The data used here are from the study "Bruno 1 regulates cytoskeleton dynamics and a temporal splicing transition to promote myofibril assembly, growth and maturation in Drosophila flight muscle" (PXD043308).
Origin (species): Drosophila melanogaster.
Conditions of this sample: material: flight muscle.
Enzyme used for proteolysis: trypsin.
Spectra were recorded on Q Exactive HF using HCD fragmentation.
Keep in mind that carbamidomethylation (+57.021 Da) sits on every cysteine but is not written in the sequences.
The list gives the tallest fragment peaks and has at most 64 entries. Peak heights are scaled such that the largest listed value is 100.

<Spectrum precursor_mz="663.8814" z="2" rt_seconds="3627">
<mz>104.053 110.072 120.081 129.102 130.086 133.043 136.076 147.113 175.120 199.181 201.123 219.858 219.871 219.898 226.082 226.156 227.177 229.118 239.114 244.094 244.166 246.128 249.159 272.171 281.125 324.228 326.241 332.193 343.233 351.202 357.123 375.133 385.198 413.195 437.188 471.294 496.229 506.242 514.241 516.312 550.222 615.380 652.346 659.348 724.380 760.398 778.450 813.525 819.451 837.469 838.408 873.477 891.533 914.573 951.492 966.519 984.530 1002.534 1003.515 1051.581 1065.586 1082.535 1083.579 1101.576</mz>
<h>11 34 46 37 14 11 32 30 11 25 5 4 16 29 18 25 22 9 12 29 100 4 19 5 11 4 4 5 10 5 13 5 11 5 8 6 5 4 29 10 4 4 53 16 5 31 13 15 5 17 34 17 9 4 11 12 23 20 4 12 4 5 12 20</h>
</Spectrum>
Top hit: AGFHTPLLFVPK (prob. 99%)
PTMs: none | Elemental formula: C66H99N15O14 | Error: -1.0 ppm | Bonds covered: 7 of 11 | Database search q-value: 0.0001 | Organism: Drosophila melanogaster | Neutral mass: 1325.748 Da | Residues the ladder does not order: A1-H4, P6-L7
Fragment matches:
* 110.072 = imm. H
* 120.081 = imm. F
* 129.102 = y(1)-H2O
* 130.086 = y(1)-NH3
* 147.113 = y(1)
* 226.156 = y(2)-H2O
* 244.166 = y(2)
* 324.228 = int PLL
* 343.233 = y(3)
* 385.198 = a(4)
* 413.195 = b(4)
* 471.294 = int PLLF
* 496.229 = b(5)-H2O
* 514.241 = b(5)
* 724.380 = b(7)
* 813.525 = y(7)
* 819.451 = b(8)-H2O
* 837.469 = b(8)
* 914.573 = y(8)
* 966.519 = b(9)-H2O
* 984.530 = b(9)
* 1065.586 = b(10)-H2O
Likely also present: ENMLGEPGFGFK, 2+, precursor 663.31. Ions: b(2) 244.094, y(3) 351.202, b(3) 375.133, y(6) 652.346, y(8) 838.408, y(9) 951.492, y(10) 1082.535